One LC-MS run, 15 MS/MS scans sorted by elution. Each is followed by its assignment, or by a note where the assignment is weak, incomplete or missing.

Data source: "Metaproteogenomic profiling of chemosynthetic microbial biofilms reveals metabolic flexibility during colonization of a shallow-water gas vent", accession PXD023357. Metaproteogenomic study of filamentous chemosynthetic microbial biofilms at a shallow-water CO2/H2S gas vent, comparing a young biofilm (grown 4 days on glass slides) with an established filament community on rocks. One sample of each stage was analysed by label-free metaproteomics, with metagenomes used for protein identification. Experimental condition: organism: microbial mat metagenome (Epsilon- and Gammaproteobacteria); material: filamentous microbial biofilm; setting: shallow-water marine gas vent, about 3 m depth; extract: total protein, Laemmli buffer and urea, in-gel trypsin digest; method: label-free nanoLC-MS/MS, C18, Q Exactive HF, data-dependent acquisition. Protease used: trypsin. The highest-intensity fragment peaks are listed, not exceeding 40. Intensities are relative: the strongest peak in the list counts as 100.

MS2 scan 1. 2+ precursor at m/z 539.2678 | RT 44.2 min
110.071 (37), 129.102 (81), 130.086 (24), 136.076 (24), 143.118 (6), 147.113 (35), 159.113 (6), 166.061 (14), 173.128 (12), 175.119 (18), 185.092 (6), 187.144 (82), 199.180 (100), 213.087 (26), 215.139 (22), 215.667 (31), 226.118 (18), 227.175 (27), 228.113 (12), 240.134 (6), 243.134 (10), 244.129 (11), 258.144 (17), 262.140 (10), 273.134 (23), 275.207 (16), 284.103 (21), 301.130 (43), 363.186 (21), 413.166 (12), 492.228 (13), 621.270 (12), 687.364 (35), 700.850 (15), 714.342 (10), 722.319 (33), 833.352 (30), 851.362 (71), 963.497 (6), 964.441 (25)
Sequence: LLETEETN[Deamidated]K (99%)
Neutral mass: 1076.521 Da
Matched peaks: 147.113 y1; 262.140 y2; 363.186 y3; 492.228 y4; 621.270 y5; 722.319 y6; 851.362 y7; 964.441 y8; 227.175 b2; 129.102 y1-H2O; 130.086 y1-NH3; 244.129 y2-H2O; 833.352 y7-H2O; 199.180 a2

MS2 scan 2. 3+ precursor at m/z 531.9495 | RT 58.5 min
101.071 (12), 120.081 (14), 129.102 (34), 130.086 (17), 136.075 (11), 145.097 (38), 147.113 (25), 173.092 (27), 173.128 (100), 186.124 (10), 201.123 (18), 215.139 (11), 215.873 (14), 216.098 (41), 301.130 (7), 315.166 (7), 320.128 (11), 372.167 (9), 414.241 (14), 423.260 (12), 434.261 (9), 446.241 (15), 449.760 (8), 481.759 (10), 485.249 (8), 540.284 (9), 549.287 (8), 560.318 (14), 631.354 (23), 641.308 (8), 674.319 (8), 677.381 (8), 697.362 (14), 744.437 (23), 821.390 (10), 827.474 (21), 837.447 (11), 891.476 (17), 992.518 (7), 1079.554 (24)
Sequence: no reliable match
Neutral mass: 1592.827 Da

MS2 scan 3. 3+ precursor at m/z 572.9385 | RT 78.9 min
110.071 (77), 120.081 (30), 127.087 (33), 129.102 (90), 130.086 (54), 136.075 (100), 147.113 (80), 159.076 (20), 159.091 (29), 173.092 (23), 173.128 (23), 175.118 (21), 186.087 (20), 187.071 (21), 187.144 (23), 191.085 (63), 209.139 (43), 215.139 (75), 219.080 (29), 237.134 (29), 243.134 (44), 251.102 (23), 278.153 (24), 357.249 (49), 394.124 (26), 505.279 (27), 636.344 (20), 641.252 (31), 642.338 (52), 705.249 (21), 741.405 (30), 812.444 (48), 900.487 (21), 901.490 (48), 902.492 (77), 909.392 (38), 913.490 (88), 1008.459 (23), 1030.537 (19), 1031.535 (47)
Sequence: TGASSMKDM[Oxidation]GKVMGTAK isolated at M+1 (20%) / TGASSMKDMGKVM[Oxidation]GTAK isolated at M+1 (20%) / TGASSM[Oxidation]KDMGKVMGTAK isolated at M+1 (5%) / something else (55%)
Neutral mass: 1715.794 Da (M+1 peak)
Matched peaks, assuming the first: 147.113 y1; 159.076 b2; 129.102 y1-H2O; 130.086 y1-NH3

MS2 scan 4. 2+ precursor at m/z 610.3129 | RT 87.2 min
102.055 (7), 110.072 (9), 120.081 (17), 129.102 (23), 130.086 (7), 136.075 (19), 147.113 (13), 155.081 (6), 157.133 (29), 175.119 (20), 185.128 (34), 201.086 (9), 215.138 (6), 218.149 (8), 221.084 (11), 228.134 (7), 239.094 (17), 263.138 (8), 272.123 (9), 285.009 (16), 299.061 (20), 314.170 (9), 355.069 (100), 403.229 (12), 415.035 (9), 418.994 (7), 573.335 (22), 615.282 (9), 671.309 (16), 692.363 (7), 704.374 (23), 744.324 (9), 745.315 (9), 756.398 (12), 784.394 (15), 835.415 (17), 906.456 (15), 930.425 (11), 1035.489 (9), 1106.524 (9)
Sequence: LAEAMMGINAAK (99%)
Neutral mass: 1218.611 Da
Matched peaks: 147.113 y1; 218.149 y2; 403.229 y4; 573.335 y6; 704.374 y7; 835.415 y8; 906.456 y9; 1035.489 y10; 1106.524 y11; 185.128 b2; 314.170 b3; 129.102 y1-H2O; 130.086 y1-NH3; 157.133 a2; 272.123 internal AEA; 102.055 imm. E

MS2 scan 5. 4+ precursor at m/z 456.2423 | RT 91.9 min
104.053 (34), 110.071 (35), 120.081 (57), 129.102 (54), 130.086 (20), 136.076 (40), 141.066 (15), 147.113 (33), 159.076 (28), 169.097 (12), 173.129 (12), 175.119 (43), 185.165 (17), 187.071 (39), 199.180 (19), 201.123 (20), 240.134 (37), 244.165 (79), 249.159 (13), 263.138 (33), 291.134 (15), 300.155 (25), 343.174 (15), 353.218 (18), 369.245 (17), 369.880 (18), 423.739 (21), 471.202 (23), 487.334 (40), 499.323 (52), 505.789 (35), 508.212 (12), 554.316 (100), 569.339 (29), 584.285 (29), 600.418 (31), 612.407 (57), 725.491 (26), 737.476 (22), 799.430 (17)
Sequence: AC[Carbamidomethyl]PAALMPGSEHLALKR (99%)
Neutral mass: 1820.940 Da
Matched peaks: 175.119 y1; 487.334 y4; 600.418 y5; 737.476 y6; 369.245 y6^2+; 505.789 y9^2+; 554.316 y10^2+; 369.880 y10^3+; 471.202 b5; 584.285 b6; 240.134 internal PAA; 353.218 internal PAAL; 508.212 internal PGSEH; 104.053 imm. M; 110.071 imm. H

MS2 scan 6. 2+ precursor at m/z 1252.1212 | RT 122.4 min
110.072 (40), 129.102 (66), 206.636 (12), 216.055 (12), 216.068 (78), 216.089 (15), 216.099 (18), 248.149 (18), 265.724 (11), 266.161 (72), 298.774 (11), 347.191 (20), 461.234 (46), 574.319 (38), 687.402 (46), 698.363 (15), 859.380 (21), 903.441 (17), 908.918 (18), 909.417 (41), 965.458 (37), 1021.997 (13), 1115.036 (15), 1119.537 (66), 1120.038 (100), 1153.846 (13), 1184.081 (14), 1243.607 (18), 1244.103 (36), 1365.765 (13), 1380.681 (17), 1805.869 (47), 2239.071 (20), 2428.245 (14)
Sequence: HKPSFTPNVDC[Carbamidomethyl]GDYVVIINAEK (85%) / something else (15%)
Neutral mass: 2502.228 Da
Matched peaks: 347.191 y3; 461.234 y4; 574.319 y5; 687.402 y6; 1380.681 y12; 1805.869 y16; 903.441 y16^2+; 1119.537 y20^2+; 266.161 b2; 698.363 b6; 859.380 b15^2+; 908.918 b16^2+; 965.458 b17^2+; 1021.997 b18^2+; 129.102 y1-H2O; 248.149 b2-H2O; 1243.607 prec-NH3^2+; 110.072 imm. H; 1120.038 y20^2+ M+1; 1244.103 prec-NH3^2+ M+1

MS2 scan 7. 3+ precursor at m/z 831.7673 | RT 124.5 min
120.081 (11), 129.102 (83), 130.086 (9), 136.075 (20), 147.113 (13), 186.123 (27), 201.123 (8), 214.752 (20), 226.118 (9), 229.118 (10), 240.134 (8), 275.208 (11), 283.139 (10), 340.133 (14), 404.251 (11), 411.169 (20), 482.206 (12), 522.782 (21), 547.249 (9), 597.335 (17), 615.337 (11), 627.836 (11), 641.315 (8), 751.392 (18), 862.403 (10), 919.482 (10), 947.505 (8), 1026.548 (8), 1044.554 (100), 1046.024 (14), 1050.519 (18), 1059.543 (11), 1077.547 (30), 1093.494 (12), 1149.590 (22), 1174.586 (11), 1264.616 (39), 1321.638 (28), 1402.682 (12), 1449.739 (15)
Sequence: C[Pyro-carbamidomethyl]PVAAIRPAMVDGKPSLEVDEKK (70%) / something else (30%)
Neutral mass: 2492.280 Da
Matched peaks: 147.113 y1; 275.208 y2; 404.251 y3; 947.505 y8; 1044.554 y9; 522.782 y9^2+; 615.337 y11^2+; 340.133 b3; 411.169 b4; 482.206 b5; 751.392 b7; 919.482 b9; 1050.519 b10; 1149.590 b11; 1264.616 b12; 1321.638 b13; 1449.739 b14; 129.102 y1-H2O; 130.086 y1-NH3; 1026.548 y9-H2O; 186.123 internal GK; 201.123 internal SL; 229.118 internal EV; 641.315 internal PSLEVD

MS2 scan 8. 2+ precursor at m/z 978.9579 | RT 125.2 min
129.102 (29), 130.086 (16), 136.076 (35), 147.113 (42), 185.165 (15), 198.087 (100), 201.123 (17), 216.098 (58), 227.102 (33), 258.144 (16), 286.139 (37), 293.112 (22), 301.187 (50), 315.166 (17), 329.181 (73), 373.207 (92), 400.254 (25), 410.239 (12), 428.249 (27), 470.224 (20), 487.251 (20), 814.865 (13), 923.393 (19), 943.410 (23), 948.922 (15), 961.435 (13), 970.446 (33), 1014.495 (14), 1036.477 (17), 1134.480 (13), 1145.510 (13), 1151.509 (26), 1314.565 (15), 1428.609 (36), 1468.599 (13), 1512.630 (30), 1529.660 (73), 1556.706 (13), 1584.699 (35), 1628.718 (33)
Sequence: GSALVTNYDIWNNNPEK and a sodium ion in place of a proton (+21.982 Da), position not fixed by the fragments (90%)
Neutral mass: 1955.901 Da
Matched peaks: 147.113 y1; 373.207 y3; 487.251 y4; 1014.495 y8; 1151.509 y9; 1314.565 y10; 1428.609 y11; 1529.660 y12; 1628.718 y13; 814.865 y13^2+; 216.098 b3; 329.181 b4; 428.249 b5; 943.410 b9; 1584.699 b14; 129.102 y1-H2O; 130.086 y1-NH3; 258.144 y2-H2O; 470.224 y4-NH3; 1134.480 y9-NH3; 1512.630 y12-NH3; 198.087 b3-H2O; 410.239 b5-H2O; 301.187 a4; 400.254 a5; 1556.706 a14; 970.446 prec-NH3^2+; 201.123 internal VT; 227.102 internal PE; 315.166 internal VTN; 136.076 imm. Y

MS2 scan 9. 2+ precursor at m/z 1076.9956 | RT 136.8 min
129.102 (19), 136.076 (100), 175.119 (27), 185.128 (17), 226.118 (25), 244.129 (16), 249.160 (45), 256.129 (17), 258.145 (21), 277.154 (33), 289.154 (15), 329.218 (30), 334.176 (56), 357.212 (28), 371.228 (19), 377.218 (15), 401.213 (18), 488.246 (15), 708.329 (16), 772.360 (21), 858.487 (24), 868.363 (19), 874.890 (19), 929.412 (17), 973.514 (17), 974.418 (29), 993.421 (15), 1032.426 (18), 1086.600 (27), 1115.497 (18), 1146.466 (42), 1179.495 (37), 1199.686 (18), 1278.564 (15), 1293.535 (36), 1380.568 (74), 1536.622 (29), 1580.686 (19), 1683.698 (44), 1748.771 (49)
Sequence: VSGLKFNEDFFC[Carbamidomethyl]GYSPER isolated at M+1 (90%)
Neutral mass: 2151.977 Da (M+1 peak)
Matched peaks: 175.119 y1; 401.213 y3; 488.246 y4; 708.329 y6; 868.363 y7; 244.129 b3; 357.212 b4; 226.118 b3-H2O; 329.218 a4; 258.145 internal SGL; 136.076 imm. Y

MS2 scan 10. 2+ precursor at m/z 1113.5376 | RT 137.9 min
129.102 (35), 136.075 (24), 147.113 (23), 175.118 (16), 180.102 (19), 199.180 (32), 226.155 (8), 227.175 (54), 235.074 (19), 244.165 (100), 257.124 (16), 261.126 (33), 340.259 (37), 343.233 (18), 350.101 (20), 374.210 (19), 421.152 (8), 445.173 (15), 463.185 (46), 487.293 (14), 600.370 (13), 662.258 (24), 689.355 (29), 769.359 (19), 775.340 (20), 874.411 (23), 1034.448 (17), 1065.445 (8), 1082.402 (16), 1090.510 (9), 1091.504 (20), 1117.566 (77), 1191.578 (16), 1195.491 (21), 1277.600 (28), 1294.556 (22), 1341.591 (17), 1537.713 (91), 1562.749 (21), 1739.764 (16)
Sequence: ILLM[Oxidation]SDP[Oxidation]FC[Carbamidomethyl]PFC[Carbamidomethyl]QEIVPK (75%) / something else (25%)
Neutral mass: 2225.061 Da
Matched peaks: 147.113 y1; 244.165 y2; 343.233 y3; 1117.566 y9; 1277.600 y10; 1537.713 y12; 769.359 y12^2+; 1739.764 y14; 227.175 b2; 340.259 b3; 487.293 b4; 689.355 b6; 129.102 y1-H2O; 226.155 y2-H2O; 199.180 a2; 235.074 internal M[Oxidation]S; 261.126 internal LM[Oxidation]; 350.101 internal M[Oxidation]SD; 374.210 internal LLM[Oxidation]; 421.152 internal P[Oxidation]FC[Carbamidomethyl]; 463.185 internal LM[Oxidation]SD; 662.258 internal PFC[Carbamidomethyl]QE; 775.340 internal PFC[Carbamidomethyl]QEI

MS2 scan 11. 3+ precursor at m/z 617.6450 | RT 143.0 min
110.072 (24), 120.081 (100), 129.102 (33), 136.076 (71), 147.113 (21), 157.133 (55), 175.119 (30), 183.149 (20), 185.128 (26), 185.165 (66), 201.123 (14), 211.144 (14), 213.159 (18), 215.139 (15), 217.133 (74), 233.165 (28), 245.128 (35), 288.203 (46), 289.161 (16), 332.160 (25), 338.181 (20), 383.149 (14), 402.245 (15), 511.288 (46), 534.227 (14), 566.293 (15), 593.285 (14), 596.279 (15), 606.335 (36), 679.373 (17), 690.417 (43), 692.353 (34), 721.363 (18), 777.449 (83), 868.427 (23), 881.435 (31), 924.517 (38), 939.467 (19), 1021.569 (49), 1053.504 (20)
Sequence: HNMPIVYISDLVEYR isolated at M+2 (90%)
Neutral mass: 1849.913 Da (M+2 peak)
Matched peaks: 175.119 y1; 338.181 y2; 566.293 y4; 679.373 y5; 881.435 y7; 383.149 b3; 593.285 b5; 692.353 b6; 110.072 imm. H; 136.076 imm. Y

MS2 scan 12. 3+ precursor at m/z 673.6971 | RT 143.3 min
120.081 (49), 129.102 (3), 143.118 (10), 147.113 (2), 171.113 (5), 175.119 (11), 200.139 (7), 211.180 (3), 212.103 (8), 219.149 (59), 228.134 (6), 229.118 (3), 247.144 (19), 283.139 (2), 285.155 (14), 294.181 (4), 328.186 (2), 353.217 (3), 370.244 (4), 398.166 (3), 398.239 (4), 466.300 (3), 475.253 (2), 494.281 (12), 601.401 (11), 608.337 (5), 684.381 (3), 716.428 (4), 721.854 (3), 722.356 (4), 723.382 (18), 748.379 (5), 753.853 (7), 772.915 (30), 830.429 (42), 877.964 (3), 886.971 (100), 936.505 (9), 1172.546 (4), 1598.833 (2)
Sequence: unidentified
Neutral mass: 2018.069 Da

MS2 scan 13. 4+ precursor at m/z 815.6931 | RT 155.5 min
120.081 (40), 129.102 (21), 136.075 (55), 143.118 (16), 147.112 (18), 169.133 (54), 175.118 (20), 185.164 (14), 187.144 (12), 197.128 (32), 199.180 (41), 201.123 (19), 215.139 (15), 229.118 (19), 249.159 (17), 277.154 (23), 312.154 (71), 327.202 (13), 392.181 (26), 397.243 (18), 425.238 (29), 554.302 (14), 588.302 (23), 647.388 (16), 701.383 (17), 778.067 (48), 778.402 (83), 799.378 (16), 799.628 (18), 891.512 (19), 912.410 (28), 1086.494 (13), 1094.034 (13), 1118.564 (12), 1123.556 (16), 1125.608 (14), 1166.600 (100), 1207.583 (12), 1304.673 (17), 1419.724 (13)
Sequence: IIPVDIYLPGC[Carbamidomethyl]APRPETLQYALMMLQKK isolated at M+1 (60%) / something else (40%)
Neutral mass: 3258.743 Da (M+1 peak)
Matched peaks: 147.112 y1; 647.388 y5; 891.512 y7; 1125.608 y9; 1166.600 y20^2+; 778.067 y20^3+; 1304.673 y22^2+; 129.102 y1-H2O; 1419.724 b25-H2O^2+; 199.180 a2; 312.154 internal PVD; 392.181 internal DIY; 425.238 internal IPVD; 588.302 internal PVDIY; 701.383 internal PVDIYL; 136.075 imm. Y; 778.402 y20^3+ M+1

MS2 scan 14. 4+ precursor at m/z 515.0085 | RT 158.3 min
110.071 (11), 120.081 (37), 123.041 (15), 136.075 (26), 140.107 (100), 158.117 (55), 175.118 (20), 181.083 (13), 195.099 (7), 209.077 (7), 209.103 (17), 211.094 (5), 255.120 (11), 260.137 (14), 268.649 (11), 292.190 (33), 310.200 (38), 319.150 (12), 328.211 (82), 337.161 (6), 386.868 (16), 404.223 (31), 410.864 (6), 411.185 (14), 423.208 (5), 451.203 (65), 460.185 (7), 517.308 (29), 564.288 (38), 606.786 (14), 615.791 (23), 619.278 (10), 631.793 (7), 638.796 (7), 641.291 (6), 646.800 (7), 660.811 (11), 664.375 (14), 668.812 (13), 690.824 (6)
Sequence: HAQNIIVTISDYFLTQR plus a calcium ion in place of two protons (+37.947 Da), site not determined (90%)
Neutral mass: 2056.005 Da
Matched peaks: 175.118 y1; 404.223 y3; 517.308 y4; 664.375 y5; 641.291 y10^2+; 690.824 y11^2+; 209.103 b2; 337.161 b3; 451.203 b4; 564.288 b5; 615.791 b11^2+; 319.150 b3-H2O; 606.786 b11-H2O^2+; 423.208 a4; 110.071 imm. H; 120.081 imm. F; 136.075 imm. Y

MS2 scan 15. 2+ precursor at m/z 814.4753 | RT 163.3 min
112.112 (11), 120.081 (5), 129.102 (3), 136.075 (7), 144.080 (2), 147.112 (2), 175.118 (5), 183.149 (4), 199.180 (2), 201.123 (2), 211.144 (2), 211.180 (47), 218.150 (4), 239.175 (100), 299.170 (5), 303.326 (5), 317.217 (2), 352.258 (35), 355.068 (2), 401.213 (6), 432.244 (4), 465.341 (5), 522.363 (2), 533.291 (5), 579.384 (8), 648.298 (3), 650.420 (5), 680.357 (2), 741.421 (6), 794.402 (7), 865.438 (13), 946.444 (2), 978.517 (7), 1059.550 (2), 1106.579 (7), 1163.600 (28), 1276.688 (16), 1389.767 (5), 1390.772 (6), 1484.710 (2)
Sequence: [Delta:H(2)C(2)]-VLIIGGAIANFTDVAK (90%)
Neutral mass: 1626.936 Da
Matched peaks: 147.112 y1; 218.150 y2; 317.217 y3; 432.244 y4; 533.291 y5; 680.357 y6; 794.402 y7; 865.438 y8; 978.517 y9; 1106.579 y11; 1163.600 y12; 1276.688 y13; 1389.767 y14; 239.175 b2; 352.258 b3; 465.341 b4; 522.363 b5; 579.384 b6; 650.420 b7; 129.102 y1-H2O; 201.123 y2-NH3; 211.180 a2; 299.170 internal IAN; 120.081 imm. F; 1390.772 y14 M+1